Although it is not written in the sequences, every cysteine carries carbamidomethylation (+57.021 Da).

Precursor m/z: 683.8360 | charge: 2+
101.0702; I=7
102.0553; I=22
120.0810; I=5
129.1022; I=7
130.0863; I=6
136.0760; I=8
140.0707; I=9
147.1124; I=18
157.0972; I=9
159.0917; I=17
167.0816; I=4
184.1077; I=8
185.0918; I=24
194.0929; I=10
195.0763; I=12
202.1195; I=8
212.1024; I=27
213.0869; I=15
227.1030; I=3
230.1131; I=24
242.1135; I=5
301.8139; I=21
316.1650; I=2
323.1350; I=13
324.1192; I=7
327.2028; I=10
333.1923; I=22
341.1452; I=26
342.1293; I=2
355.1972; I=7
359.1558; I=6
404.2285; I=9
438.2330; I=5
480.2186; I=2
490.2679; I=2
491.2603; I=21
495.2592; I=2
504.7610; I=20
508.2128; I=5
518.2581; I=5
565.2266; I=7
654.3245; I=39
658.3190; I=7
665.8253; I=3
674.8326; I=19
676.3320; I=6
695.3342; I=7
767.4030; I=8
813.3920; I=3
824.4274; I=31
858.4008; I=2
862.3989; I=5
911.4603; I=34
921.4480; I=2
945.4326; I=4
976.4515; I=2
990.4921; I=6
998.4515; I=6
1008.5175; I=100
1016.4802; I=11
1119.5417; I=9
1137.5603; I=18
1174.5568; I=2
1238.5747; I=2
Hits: {"QTEPSGIYSAWK": 0.99}
Modifications: none
Theoretical neutral mass: 1365.6565 Da
Mass error: +0.7 ppm
Matched intensity: 77%
Source protein: Proteasome component PRE6 (SMACR_02203, A0A8S8ZSW6)
Residues: 98-109
Taxon: Sordaria macrospora
Precursor neutral mass: 1365.657 Da
Cleavage: one end was not made by the enzyme
Marked peaks: 101.07 (a1) | 102.06 (Imm-E) | 129.10 (y1-H2O) | 130.09 (y1-NH3) | 136.08 (Imm-Y) | 147.11 (y1) | 157.10 (int. PS-CO) | 159.09 (Imm-W) | 167.08 (int. PS-H2O) | 185.09 (int. PS) | 202.12 (a2) | 212.10 (b2-H2O) | 213.09 (b2-NH3) | 227.10 (int. EP) | 230.11 (b2) | 242.11 (int. PSG) | 316.17 (y2-NH3) | 333.19 (y2) | 341.15 (b3-H2O) | 342.13 (b3-NH3) | 355.20 (int. PSGI) | 359.16 (b3) | 404.23 (y3) | 491.26 (y4) | 504.76 (y9 2+) | 518.26 (int. PSGIY) | 654.32 (y5) | 674.83 (prec-H2O 2+) | 695.33 (b7-H2O) | 767.40 (y6) | 824.43 (y7) | 858.40 (b8-H2O) | 911.46 (y8) | 945.43 (b9-H2O) | 1008.52 (y9) | 1119.54 (y10-H2O) | 1137.56 (y10)

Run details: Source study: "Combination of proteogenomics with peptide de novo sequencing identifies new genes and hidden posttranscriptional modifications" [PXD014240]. Biological source: Sordaria macrospora. Experimental condition: strain: R19027 (wild type); genotype: wild type; genome: PRJNA391581; material: mycelium; time: 7 days; medium: BMM liquid medium; method: trypsin digestion, pH 8. Peptides were produced with trypsin as the protease.